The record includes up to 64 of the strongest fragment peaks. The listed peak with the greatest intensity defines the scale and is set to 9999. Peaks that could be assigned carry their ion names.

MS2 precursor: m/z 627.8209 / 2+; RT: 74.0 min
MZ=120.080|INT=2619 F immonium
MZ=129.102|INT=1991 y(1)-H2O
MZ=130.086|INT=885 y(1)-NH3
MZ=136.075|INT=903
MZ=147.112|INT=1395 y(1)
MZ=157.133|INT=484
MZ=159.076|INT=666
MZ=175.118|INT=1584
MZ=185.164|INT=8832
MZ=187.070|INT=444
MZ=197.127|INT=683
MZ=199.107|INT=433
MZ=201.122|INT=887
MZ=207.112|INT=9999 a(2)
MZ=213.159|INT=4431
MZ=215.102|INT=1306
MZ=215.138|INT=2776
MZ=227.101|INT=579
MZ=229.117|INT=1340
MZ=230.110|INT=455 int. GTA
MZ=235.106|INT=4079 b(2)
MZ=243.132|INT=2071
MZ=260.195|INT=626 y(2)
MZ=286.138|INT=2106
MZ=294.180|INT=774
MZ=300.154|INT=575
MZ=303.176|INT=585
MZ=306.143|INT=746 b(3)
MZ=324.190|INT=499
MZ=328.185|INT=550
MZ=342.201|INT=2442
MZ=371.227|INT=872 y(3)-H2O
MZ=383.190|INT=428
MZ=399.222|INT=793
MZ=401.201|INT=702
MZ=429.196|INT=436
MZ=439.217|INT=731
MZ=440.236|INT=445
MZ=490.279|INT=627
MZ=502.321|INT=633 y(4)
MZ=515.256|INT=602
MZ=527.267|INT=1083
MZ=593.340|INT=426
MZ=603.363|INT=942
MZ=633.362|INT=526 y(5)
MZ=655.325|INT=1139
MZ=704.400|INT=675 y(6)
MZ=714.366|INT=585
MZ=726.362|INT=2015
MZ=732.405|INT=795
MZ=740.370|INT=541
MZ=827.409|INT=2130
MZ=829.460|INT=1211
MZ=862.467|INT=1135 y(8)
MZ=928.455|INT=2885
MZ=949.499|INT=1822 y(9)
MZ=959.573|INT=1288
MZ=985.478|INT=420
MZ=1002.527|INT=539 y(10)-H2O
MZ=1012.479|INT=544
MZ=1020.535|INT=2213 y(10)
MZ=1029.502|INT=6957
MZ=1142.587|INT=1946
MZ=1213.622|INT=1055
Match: SFASGTAMLELK
Probability: 99%
Chemical formula: C55H91N13O18S; Calculated monoisotopic mass: 1253.6326 Da; Intensity explained: 32%; Bond coverage: 8 of 11; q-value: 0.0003; Organism: Mus musculus; Neutral mass: 1253.627 Da; Order not shown by the fragments: S1-F2, G5-T6, L9-E10

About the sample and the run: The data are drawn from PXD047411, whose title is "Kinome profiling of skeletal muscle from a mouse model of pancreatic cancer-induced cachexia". The sample was taken from Mus musculus. The study examines how pancreatic cancer-induced cachexia changes the active kinome of skeletal muscle. Mice received orthotopic pancreatic cancer cells or a sham surgery. Quadriceps muscle was collected when tumour-bearing mice showed cachexia and was profiled by kinase inhibitor bead enrichment and LC-MS/MS. Experimental condition: strain: C57BL/6J; material: quadriceps muscle; extract: multiplexed kinase inhibitor bead enrichment. The peptides result from digestion with trypsin. Instrument and fragmentation method: Q Exactive HF, HCD.